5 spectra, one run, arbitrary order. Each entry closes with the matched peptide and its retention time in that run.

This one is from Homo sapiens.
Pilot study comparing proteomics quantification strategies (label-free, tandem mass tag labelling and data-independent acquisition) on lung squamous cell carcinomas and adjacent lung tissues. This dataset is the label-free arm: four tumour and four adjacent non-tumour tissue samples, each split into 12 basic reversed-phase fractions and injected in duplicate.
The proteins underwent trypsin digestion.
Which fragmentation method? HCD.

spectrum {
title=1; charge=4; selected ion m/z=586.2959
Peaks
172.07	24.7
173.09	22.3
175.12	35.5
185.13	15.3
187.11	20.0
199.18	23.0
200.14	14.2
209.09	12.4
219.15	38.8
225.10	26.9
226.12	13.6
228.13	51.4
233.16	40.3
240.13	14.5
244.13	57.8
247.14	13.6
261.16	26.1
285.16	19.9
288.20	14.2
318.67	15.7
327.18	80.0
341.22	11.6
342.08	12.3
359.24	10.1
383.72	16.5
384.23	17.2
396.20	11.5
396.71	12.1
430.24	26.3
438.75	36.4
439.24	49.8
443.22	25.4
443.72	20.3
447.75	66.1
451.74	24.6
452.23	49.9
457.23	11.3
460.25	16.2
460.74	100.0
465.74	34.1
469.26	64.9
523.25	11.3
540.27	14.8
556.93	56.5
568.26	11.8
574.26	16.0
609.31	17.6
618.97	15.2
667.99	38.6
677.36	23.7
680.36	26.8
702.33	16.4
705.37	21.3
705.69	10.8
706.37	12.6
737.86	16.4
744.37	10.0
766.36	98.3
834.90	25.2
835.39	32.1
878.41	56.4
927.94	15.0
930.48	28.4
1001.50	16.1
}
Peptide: [Carbamyl]-ALIFVSHGAGEHSGRYEELAR
ID confidence: 99%
Fragment assignments: 766.36 = y14++ | 556.93 = y15+++ | 878.41 = y16++ | 228.13 = b2 | 667.99 = y18+++ | 175.12 = y1 | 835.39 = y15++ iso1 | 834.90 = y15++ | 609.31 = y10++ | 702.33 = y12++ | 737.86 = y13++ | 618.97 = b17+++ | 927.94 = b17++ | 200.14 = a2 | 341.22 = b3 | 705.69 = y19+++ | 359.24 = y3
RT (min): 31.8

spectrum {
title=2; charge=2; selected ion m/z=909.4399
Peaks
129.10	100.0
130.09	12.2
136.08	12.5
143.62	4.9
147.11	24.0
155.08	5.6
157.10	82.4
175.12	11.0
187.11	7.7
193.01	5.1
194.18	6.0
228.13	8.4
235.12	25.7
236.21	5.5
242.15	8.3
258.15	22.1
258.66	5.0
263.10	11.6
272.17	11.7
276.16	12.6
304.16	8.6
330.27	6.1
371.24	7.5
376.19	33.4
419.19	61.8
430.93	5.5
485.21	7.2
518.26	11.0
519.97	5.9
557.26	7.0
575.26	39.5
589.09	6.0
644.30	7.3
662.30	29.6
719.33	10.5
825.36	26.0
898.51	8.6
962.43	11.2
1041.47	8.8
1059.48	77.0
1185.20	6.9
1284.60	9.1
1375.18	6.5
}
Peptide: [Carbamyl]-IFDVQLPHYSPSDEK
ID confidence: 99%
Fragment assignments: 129.10 = a1 | 157.10 = b1 | 1059.48 = y9 | 419.19 = b3 | 575.26 = y5 | 662.30 = y6 | 825.36 = y7 | 235.12 = int PH | 147.11 = y1 | 258.15 = y2-H2O | 276.16 = y2 | 136.08 = Imm-Y | 130.09 = y1-NH3 | 263.10 = int FD | 962.43 = y8 | 518.26 = b4 | 1041.47 = y9-H2O | 304.16 = b2 | 228.13 = int VQ | 242.15 = int QL | 485.21 = int PHYS | 557.26 = y5-H2O
RT (min): 55.7

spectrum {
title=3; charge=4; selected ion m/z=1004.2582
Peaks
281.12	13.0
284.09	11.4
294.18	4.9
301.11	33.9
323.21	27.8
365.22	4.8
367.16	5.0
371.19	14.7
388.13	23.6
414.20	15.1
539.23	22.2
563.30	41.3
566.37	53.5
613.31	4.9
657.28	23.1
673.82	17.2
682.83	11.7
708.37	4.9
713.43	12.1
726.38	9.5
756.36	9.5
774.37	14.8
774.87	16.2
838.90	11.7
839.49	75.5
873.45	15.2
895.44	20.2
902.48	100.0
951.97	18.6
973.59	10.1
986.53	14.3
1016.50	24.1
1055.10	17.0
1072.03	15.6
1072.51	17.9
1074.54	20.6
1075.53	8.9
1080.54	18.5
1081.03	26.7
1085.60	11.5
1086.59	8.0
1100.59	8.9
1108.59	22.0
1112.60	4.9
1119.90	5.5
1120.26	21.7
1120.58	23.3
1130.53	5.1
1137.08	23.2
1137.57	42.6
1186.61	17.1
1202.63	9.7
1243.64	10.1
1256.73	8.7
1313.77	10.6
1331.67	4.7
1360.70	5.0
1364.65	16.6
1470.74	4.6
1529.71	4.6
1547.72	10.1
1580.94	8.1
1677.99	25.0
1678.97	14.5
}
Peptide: [Carbamyl]-QELNEPPKQSTSFLVLQEILESEEKGDPNKPSGFR
ID confidence: 99%
Fragment assignments: 902.48 = y8 | 1137.57 = y20++ iso1 | 563.30 = y5 | 301.11 = b2 | 323.21 = int PPK | 1016.50 = y18++ | 1137.08 = y20++ | 657.28 = b5 | 1074.54 = y10 | 895.44 = y16++ | 951.97 = y17++ | 1080.54 = y19++ | 1186.61 = y21++ | 1364.65 = b12-H2O | 774.87 = y14++ iso1 | 1072.03 = y19-NH3++ | 414.20 = b3 | 774.37 = y14++ | 371.19 = int LQE | 682.83 = b12-H2O++ | 838.90 = y15++ | 284.09 = b2-NH3 | 1547.72 = y14 | 1202.63 = y11 | 756.36 = b13-H2O++ | 1119.90 = y30+++ | 1331.67 = y12 | 1529.71 = b13 | 1470.74 = b25++
RT (min): 54.9

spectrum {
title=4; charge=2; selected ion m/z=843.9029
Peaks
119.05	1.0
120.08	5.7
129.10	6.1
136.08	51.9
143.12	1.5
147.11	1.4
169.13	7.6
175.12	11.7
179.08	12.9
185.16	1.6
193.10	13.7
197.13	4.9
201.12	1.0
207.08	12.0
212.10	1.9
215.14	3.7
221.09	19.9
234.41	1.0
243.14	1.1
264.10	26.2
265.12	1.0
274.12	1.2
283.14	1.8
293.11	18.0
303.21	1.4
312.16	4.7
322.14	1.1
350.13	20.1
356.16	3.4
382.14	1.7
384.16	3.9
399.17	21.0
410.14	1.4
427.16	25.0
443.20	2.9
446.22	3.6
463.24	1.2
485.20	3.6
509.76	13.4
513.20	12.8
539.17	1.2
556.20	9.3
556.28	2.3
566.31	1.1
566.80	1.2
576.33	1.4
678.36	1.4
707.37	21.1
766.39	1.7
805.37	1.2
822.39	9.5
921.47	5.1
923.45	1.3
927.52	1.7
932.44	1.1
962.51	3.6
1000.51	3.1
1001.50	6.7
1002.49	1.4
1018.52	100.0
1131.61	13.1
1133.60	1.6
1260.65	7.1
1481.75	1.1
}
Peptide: [Carbamyl]-YGYEIPVDMLC[Carbamidomethyl]KR
ID confidence: 99%
Fragment assignments: 1018.52 = y8 | 136.08 = Imm-Y | 264.10 = b2 | 427.16 = b3 | 707.37 = y5 | 399.17 = a3 | 350.13 = int GYE | 221.09 = int GY | 293.11 = int YE | 193.10 = int GY-CO | 509.76 = y8++ | 1131.61 = y9 | 179.08 = a1 | 207.08 = b1 | 175.12 = y1 | 822.39 = y6 | 556.20 = b4 | 169.13 = int PV-CO | 1260.65 = y10 | 921.47 = y7 | 197.13 = int PV | 312.16 = int PVD | 215.14 = int EI-CO | 446.22 = y3-NH3 | 1000.51 = y8-H2O | 443.20 = int PVDM | 556.28 = int PVDML | 576.33 = y4 | 303.21 = y2 | 463.24 = y3 | 805.37 = y6-NH3 | 274.12 = int LC[Carbamidomethyl] | 243.14 = int EI | 566.31 = y9++
RT (min): 51.7

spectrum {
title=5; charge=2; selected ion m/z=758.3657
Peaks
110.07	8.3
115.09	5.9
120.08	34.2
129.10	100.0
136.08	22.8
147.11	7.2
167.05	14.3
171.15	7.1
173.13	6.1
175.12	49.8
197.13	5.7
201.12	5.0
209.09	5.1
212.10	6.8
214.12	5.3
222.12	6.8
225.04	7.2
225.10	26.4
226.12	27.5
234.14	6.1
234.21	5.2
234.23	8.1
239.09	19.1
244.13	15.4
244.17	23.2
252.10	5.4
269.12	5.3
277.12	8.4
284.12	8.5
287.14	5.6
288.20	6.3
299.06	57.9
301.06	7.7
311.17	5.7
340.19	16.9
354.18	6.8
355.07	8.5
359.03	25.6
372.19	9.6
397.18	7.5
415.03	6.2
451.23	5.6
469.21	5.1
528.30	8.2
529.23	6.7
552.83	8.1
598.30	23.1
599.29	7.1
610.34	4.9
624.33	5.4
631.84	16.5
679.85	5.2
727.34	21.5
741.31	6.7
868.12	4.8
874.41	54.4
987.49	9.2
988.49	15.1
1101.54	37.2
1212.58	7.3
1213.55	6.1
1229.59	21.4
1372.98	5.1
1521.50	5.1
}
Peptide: [Carbamyl]-DKQNIFEFFER
ID confidence: 99%
Fragment assignments: 874.41 = y6 | 175.12 = y1 | 1101.54 = y8 | 120.08 = Imm-F | 598.30 = y4 | 727.34 = y5 | 1229.59 = y9 | 987.49 = y7 | 397.18 = b3-H2O | 1212.58 = b9 | 529.23 = b4 | 451.23 = y3 | 287.14 = b2 | 269.12 = b2-H2O
RT (min): 59.8